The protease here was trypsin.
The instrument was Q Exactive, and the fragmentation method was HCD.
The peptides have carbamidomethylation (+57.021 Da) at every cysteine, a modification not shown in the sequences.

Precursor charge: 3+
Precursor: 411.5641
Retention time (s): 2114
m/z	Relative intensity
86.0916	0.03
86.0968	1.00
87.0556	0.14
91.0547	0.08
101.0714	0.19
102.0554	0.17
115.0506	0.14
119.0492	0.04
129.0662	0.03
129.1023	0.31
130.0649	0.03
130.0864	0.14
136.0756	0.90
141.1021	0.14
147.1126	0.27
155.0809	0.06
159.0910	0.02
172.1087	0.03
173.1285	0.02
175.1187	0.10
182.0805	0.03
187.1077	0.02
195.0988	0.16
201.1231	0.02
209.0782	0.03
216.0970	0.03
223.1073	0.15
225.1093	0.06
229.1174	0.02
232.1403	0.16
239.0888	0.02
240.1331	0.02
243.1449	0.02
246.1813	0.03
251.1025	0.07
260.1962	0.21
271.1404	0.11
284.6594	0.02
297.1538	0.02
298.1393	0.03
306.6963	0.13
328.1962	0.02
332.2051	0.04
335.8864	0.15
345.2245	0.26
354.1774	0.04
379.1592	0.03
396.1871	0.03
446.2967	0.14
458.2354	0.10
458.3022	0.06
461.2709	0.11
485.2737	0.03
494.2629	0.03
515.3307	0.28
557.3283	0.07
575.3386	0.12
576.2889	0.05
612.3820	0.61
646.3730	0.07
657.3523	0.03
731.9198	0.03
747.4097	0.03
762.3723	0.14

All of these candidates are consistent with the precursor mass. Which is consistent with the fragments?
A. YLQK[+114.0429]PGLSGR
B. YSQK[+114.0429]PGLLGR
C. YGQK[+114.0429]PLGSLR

Candidate B. The b and y ions that match come to 2 for A, 8 for B and 1 for C.

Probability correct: 0.99
Peak identities:
  175.1187 y1
  232.1403 y2
  345.2245 y3
  515.3307 y5
  612.3820 y6
  306.6963 y6²⁺
  251.1025 b2
  379.1592 b3
  328.1962 y3-NH3
  223.1073 a2
  155.0809 internal-PG
  216.0970 internal-SQ
  458.2354 internal-SQK[+114.0429]
  86.0968 imm(L/I)
  101.0714 imm(Q)
  136.0756 imm(Y)